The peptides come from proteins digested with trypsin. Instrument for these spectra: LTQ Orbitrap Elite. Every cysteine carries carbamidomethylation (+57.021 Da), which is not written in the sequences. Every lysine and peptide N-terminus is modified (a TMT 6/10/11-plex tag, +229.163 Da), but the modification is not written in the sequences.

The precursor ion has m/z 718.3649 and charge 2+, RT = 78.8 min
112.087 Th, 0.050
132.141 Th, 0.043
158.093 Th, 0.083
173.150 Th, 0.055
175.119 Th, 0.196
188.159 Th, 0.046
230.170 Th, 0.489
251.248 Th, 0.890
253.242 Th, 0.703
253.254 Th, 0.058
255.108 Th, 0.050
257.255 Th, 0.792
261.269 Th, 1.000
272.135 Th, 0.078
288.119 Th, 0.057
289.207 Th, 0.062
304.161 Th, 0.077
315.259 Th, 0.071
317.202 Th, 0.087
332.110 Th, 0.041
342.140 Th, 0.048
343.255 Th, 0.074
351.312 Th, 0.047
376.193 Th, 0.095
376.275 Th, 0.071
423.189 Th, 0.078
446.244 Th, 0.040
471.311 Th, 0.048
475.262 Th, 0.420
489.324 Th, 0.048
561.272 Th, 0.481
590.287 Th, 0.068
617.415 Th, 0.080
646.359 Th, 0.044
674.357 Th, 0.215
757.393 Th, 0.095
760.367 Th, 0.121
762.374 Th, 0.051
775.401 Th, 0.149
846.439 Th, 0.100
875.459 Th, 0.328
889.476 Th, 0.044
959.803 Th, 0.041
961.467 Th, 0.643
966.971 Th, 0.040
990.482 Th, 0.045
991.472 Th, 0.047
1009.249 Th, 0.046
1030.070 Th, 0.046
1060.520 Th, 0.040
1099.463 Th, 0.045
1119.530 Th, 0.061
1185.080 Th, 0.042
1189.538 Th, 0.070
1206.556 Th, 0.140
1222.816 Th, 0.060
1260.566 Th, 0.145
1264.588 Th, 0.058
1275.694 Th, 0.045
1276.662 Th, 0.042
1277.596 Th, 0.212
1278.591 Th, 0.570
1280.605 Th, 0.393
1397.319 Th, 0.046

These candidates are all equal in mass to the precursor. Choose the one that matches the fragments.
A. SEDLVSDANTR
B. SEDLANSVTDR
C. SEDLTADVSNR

The answer is C.

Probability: 99%
Labelled peaks:
175.12 → y1
376.19 → y3
475.26 → y4
590.29 → y5
762.37 → y7
875.46 → y8
990.48 → y9
1119.53 → y10
317.20 → b1
446.24 → b2
561.27 → b3
674.36 → b4
775.40 → b5
846.44 → b6
961.47 → b7
158.09 → y1-NH3
272.14 → y2-NH3
757.39 → b5-H2O
289.21 → a1
646.36 → a4
288.12 → int. TAD
112.09 → imm. R-NH3
230.17 → cleaved tag